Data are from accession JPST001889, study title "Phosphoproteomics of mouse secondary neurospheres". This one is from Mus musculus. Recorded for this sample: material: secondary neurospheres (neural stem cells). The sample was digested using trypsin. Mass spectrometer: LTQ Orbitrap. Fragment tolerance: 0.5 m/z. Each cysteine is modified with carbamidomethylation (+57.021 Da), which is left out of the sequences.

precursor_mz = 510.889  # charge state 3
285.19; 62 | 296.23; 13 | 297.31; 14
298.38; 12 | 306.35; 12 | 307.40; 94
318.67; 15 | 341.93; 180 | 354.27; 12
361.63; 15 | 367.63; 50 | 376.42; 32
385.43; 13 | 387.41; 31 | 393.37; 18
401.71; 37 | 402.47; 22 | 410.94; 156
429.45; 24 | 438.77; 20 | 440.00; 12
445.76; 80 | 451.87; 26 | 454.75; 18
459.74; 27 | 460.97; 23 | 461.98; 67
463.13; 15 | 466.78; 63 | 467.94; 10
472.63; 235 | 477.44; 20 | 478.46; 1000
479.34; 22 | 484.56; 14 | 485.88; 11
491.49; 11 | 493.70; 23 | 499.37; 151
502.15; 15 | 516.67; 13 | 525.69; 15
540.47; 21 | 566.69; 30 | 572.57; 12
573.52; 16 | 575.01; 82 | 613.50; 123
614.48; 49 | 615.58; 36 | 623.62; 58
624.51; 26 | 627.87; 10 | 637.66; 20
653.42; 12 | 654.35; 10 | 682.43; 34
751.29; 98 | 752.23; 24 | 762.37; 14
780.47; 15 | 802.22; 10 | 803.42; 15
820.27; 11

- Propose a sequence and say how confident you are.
  FHS[Phospho]GNKS[Phospho]PEVLR, probability 99%

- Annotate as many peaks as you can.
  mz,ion
387.41,y3
613.50,y5
307.40,y5²⁺
540.47,y9²⁺
285.19,b2
751.29,b6
682.43,y6-H3PO4
445.76,y7-H2O²⁺
575.01,y10-H3PO4²⁺
410.94,b7-H3PO4²⁺
341.93,y6-H3PO4²⁺ or y8³⁺
499.37,y4-NH3 or b8-H2O²⁺
478.46,p-H3PO4³⁺
614.48,y5 isotope
752.23,b6 isotope

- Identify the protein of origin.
  Chloride channel CLIC-like protein 1 (Clcc1, Q99LI2), residues 427 to 438.

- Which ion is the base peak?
  The ion p-H3PO4³⁺ accounts for m/z 478.46: the whole peptide after loss of phosphoric acid.

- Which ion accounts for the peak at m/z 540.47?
  m/z 540.47 corresponds to y9²⁺, i.e. the last 9 residues (GNKSPEVLR), charge 2+.

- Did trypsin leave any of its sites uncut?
  Number missed: 1, directly after K6.